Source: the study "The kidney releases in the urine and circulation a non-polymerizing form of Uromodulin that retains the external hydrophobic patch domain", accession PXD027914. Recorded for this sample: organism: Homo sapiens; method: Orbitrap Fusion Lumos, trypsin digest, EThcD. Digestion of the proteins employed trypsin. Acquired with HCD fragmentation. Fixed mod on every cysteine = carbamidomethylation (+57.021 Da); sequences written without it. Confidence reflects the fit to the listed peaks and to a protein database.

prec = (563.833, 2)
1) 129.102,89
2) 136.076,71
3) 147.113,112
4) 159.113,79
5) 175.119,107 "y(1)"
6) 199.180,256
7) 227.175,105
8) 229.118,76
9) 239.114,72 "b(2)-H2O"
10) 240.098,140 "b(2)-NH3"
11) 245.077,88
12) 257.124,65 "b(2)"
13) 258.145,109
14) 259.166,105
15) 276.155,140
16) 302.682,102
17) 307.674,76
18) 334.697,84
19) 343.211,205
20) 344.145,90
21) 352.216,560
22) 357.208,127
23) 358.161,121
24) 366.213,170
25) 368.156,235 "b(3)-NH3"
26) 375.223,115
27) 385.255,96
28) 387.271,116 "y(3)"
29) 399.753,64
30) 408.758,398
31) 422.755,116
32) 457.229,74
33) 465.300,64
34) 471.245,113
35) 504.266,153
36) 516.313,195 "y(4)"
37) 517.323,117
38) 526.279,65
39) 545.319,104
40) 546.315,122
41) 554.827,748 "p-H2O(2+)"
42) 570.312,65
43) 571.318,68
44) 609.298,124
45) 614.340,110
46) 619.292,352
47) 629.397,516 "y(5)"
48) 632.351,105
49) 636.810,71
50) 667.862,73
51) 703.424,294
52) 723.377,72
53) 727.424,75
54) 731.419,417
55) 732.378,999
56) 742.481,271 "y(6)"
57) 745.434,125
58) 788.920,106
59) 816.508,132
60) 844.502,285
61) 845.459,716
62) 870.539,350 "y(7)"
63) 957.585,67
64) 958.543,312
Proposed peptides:
1. QQQILELVR, probability 99%
Mods: none
Elemental formula: C49H87N15O15
Explained intensity: 24%
Cleavages seen: 6 of 8
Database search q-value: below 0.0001
Precursor neutral mass: 1125.651 Da
Apparently also in the isolation window: RKPYSVILLDEVEK, charge 3, m/z 563.66; its peaks: y(1) 147.113, y(2) 276.155, y(3) 375.223, y(4) 504.266, b(4) 545.319, y(5) 619.292, b(5) 632.351, b(6) 731.419, y(6) 732.378, b(7) 844.502, y(7) 845.459, b(8) 957.585, y(8) 958.543